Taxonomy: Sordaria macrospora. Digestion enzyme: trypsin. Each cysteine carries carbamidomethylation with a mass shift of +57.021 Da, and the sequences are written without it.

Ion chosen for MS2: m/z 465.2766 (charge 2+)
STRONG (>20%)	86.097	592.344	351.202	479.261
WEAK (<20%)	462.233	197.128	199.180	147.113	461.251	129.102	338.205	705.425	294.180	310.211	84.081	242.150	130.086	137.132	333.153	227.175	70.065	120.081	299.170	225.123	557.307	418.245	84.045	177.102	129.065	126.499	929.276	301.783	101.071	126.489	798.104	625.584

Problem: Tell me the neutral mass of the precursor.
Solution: 928.539 Da [(m/z − 1.00728) × 2].

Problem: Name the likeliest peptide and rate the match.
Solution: [Gln->pyro-Glu]-QIIIQGFK, high, 99%

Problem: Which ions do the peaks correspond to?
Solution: 86.097: imm. L/I, 592.344: y5+, 351.202: y3+, 479.261: y4+, 462.233: y4-NH3+, 197.128: a2+, 199.180: internal-II-CO, 147.113: y1+, 461.251: y4-H2O+, 129.102: y1-H2O+, 338.205: b3+, 705.425: y6+, 294.180: y2+, 310.211: a3+, 84.081: imm. K-NH3, 242.150: internal-IQ, 130.086: y1-NH3+, 333.153: internal-QGF, 227.175: internal-II, 120.081: imm. F, 299.170: internal-IQG, 225.123: b2+, 84.045: a1+, 101.071: imm. Q

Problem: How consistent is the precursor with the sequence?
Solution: Taking 465.2764 as the calculated m/z, the error equals +0.5 ppm.